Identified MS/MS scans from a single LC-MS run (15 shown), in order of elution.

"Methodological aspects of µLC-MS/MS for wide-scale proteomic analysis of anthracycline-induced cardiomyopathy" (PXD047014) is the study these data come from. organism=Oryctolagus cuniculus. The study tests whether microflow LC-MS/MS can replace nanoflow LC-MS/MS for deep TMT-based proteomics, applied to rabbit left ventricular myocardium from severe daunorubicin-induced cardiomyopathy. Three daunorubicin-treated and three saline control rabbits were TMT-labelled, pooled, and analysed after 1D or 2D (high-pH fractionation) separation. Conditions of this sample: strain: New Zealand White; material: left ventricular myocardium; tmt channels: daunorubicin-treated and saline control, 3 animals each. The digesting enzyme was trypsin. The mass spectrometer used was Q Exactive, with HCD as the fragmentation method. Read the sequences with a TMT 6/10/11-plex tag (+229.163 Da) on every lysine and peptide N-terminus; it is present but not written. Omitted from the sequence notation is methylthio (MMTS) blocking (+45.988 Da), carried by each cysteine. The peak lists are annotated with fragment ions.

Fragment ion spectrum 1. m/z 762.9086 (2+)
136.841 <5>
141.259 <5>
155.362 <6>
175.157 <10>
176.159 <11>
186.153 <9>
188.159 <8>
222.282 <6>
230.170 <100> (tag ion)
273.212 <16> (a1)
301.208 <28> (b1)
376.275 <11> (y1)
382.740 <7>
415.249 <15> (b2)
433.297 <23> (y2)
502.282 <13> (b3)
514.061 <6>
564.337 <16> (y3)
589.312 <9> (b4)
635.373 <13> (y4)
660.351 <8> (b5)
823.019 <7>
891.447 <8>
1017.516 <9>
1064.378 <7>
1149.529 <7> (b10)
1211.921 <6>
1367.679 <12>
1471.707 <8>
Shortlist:
1) ANSSATEAMGK - firm, 99%
Modifications: only the fixed ones

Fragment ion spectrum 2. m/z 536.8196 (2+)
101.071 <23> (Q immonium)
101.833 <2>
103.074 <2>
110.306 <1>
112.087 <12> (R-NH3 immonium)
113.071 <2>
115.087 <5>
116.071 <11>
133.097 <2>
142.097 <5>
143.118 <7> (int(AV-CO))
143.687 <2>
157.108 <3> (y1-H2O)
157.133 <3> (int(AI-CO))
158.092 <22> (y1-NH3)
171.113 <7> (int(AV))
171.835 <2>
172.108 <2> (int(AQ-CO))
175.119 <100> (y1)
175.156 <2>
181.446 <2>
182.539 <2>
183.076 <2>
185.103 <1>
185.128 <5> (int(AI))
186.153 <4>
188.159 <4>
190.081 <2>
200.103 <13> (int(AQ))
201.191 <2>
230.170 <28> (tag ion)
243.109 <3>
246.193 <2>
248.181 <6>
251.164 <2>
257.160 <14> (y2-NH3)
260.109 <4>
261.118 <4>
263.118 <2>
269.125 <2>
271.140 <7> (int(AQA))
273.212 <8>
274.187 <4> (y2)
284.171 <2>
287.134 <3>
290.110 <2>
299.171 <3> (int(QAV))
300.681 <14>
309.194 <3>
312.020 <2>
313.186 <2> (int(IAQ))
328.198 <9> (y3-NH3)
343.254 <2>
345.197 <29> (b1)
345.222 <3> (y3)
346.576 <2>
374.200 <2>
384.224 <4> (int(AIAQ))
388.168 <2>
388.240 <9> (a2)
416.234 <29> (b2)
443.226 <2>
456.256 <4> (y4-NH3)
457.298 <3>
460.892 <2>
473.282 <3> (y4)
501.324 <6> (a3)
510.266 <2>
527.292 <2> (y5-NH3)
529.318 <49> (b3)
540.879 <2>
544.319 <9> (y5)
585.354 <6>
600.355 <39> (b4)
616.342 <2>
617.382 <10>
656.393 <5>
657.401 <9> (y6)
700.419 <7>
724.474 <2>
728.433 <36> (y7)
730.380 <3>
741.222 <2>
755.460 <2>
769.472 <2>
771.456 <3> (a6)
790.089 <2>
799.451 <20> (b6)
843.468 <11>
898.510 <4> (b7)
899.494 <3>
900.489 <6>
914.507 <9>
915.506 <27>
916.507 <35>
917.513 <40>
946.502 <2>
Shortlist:
1) DAIAQAVR - firm, 99%
Modifications: only the fixed ones

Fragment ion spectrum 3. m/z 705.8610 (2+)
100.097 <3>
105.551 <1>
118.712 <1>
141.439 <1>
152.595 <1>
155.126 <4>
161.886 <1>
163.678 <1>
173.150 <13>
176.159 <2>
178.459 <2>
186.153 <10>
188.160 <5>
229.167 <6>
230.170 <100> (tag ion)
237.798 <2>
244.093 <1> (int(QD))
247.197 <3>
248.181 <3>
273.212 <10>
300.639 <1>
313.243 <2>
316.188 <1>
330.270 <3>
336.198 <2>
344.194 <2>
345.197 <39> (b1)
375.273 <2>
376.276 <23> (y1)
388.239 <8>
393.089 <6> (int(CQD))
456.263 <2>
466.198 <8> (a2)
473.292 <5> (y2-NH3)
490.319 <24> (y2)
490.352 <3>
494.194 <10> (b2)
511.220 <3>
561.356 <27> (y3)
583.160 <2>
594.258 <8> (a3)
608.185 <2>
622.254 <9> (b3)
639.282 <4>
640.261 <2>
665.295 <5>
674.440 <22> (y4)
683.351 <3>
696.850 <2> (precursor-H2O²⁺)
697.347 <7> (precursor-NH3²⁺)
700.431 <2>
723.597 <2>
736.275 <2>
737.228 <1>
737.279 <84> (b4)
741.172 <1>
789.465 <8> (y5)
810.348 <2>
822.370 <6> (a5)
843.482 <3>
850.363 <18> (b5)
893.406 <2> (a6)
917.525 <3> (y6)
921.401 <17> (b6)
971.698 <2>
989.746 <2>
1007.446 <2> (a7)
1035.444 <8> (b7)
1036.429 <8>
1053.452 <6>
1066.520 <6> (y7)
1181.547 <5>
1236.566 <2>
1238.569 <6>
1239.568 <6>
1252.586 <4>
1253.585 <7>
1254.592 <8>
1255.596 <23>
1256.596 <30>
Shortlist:
1) DCQDIANK - firm, 99%
Modifications: only the fixed ones

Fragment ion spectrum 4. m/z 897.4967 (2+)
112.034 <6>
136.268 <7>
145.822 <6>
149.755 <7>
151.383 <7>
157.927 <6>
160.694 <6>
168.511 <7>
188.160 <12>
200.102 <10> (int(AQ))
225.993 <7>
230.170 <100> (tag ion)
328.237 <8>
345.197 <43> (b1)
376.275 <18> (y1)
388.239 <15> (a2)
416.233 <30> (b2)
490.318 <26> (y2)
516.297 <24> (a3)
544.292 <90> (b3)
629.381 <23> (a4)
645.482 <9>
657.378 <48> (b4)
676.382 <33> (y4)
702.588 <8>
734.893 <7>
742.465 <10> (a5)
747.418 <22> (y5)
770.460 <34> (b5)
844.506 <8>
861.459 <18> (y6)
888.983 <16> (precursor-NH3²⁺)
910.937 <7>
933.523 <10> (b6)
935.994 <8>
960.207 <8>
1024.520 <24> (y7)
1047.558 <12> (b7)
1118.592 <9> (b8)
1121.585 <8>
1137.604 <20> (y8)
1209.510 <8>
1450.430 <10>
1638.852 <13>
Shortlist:
1) DAQILYNAGENK - firm, 99%
Modifications: only the fixed ones

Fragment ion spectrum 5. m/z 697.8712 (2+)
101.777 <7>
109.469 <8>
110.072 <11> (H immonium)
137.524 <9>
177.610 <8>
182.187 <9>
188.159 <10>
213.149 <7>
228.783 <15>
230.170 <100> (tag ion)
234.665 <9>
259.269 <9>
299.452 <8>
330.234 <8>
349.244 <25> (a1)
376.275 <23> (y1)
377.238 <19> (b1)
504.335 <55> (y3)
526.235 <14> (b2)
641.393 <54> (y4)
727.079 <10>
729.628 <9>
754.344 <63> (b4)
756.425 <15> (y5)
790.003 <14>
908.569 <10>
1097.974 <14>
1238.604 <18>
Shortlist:
1) FCLDHGAK - firm, 99%
Modifications: only the fixed ones

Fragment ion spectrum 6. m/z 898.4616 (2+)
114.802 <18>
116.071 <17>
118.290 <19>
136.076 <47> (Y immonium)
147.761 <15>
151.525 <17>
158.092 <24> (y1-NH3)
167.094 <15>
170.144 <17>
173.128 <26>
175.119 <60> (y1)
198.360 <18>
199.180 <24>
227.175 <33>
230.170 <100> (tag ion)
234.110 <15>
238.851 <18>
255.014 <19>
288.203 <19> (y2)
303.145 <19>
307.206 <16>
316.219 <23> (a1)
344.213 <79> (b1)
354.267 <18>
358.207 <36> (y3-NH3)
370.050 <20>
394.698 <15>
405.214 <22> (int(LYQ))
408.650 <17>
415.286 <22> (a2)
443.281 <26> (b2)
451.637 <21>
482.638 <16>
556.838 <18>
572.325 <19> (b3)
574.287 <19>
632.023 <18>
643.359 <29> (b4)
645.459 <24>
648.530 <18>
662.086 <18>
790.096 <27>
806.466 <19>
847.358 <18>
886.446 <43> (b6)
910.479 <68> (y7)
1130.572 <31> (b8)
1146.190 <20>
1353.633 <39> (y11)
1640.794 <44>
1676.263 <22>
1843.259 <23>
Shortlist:
1) NVEAQDMLYQSLR - firm, 99%
Modifications: only the fixed ones

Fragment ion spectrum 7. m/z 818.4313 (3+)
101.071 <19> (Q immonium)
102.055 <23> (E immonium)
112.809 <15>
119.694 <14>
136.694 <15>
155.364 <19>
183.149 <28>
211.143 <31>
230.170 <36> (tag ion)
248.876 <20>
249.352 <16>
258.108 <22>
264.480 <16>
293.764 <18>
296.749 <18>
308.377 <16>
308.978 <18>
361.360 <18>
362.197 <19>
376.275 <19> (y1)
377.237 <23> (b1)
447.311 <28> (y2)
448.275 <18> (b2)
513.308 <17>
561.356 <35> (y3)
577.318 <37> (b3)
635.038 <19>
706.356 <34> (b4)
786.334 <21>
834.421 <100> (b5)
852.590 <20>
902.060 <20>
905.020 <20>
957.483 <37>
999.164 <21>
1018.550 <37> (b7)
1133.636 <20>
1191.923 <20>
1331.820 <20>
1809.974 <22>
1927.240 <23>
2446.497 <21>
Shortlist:
1) FAEEQIAPLVSSM[Oxidation]DENAK - firm, 99%
Modifications: oxidation on M13

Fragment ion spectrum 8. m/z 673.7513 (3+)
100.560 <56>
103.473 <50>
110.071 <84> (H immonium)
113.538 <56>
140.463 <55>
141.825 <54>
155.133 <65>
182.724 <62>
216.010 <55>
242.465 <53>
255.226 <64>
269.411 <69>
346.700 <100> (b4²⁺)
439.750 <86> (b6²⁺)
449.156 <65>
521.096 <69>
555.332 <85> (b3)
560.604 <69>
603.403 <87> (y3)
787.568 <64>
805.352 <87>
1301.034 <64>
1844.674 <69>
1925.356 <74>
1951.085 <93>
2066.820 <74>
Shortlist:
1) LPDHVSIQVVVVQK - good, 90%
Modifications: only the fixed ones

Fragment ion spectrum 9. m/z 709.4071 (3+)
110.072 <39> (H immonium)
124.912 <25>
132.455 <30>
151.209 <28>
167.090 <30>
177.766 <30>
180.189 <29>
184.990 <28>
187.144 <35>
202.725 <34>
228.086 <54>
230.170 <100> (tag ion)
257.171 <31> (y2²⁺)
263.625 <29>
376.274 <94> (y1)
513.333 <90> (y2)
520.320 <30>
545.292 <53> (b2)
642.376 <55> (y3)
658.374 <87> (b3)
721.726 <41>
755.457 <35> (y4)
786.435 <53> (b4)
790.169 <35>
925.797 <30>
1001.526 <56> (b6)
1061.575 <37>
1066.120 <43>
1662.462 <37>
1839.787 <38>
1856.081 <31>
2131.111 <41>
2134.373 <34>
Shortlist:
1) EWIQNTLGVTLEHK - firm, 99%
Modifications: only the fixed ones

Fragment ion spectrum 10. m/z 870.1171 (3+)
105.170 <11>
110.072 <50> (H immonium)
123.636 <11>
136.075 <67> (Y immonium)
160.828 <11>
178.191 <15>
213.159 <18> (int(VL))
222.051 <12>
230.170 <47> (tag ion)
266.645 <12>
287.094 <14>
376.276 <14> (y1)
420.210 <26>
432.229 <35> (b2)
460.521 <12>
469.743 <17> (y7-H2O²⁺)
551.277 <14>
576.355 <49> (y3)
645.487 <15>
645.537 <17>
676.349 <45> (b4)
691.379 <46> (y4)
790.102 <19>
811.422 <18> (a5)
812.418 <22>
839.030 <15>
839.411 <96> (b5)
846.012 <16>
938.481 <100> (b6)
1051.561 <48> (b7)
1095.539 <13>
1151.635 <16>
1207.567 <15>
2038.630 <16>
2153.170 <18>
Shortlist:
1) DSPFYVLVETAGSGAGHDAEK - good, 90%
Modifications: only the fixed ones

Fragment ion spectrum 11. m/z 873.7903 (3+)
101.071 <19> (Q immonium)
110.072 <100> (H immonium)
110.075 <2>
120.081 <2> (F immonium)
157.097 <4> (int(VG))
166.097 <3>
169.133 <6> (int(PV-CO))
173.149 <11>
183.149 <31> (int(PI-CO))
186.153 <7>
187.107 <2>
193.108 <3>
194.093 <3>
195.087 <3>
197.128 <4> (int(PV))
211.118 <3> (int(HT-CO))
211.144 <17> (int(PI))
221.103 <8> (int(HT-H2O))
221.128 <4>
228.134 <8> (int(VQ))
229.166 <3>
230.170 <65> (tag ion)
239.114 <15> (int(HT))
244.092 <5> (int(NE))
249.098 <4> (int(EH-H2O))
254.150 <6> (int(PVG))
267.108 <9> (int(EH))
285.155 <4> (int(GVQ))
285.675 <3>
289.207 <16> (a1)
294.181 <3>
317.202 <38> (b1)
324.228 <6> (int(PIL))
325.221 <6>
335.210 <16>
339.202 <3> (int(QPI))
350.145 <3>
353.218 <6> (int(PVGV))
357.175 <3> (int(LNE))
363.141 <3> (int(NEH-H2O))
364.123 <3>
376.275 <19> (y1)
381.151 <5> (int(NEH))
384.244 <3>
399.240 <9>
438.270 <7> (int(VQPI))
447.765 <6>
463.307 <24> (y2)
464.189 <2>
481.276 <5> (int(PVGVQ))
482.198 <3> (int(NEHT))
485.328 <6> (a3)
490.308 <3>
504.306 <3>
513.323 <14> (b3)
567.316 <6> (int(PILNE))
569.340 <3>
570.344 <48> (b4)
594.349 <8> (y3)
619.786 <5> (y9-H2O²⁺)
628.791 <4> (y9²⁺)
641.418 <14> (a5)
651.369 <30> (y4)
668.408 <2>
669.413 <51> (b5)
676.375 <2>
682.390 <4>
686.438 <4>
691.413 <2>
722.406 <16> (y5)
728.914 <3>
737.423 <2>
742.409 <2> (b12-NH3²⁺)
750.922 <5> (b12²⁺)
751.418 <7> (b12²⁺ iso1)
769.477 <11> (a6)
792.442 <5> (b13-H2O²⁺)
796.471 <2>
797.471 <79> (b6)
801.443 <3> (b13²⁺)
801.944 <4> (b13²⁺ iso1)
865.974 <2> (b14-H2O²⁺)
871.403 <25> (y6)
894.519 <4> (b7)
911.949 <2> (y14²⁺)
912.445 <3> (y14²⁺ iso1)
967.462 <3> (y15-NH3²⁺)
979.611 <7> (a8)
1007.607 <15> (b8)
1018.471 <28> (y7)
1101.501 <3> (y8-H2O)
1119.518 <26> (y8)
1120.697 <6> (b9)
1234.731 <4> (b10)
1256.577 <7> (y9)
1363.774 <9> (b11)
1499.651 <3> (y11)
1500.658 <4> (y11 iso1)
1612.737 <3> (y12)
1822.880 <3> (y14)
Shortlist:
1) SPVGVQPILNEHTFCAGMSK - firm, 99%
Modifications: only the fixed ones

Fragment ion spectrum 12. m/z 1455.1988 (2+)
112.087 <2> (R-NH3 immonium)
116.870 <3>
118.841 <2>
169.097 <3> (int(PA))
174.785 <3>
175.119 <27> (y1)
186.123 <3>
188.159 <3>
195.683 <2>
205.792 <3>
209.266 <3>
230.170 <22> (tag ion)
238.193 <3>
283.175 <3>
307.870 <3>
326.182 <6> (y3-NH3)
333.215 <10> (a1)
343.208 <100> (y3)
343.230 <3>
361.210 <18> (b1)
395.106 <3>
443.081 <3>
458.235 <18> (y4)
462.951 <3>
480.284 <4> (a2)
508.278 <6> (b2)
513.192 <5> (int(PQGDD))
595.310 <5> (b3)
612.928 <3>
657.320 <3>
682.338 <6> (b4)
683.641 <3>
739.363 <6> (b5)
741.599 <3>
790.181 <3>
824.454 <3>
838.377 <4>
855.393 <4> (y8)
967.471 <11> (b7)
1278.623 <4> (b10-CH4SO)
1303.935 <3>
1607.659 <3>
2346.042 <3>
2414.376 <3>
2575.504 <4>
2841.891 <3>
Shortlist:
1) MFSSGIDLM[Oxidation]DVGSDLLQPQGDDPAR - good, 90%
Modifications: oxidation on M9

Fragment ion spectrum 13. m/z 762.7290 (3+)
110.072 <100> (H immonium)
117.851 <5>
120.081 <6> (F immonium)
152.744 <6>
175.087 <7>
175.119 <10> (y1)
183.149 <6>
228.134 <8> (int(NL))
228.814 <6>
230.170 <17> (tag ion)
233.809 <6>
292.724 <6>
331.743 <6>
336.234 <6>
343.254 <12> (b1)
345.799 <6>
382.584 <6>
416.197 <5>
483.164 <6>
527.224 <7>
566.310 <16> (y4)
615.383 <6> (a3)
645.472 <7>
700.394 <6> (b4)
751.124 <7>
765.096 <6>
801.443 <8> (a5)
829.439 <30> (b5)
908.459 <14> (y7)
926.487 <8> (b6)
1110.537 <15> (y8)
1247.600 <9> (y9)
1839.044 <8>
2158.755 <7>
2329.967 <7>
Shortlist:
1) LNWGEPLHW[Oxidation]NLDMFIR - good, 95%
Modifications: oxidation on W9

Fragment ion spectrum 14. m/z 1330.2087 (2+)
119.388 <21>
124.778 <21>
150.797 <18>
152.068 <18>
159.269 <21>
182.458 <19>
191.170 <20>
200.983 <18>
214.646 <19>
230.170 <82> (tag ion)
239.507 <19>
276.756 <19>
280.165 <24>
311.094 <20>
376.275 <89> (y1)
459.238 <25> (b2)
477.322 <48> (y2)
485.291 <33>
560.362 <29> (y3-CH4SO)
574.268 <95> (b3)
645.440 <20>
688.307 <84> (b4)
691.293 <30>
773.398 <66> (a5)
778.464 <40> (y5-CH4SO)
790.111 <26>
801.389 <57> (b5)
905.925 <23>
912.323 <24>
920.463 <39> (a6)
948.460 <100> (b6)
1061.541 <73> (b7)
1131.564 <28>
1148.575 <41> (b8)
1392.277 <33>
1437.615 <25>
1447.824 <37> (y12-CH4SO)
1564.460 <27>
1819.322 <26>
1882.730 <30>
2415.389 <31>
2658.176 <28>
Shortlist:
1) DNDNIFLSPLSISTAFAM[Oxidation]TK - good, 90%
Modifications: oxidation on M18

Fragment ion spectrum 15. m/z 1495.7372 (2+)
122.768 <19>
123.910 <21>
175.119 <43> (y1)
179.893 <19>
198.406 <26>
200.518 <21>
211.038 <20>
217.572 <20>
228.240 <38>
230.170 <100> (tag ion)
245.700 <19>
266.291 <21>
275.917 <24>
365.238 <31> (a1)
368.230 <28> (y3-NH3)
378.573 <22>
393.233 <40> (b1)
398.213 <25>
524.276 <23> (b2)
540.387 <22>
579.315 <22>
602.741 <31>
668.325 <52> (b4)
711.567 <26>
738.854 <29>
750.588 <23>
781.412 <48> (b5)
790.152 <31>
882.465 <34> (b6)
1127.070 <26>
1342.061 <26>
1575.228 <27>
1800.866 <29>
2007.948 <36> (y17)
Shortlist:
1) YMGSLTTPACSETVVWTVFQEPIR - good, 90%
Modifications: only the fixed ones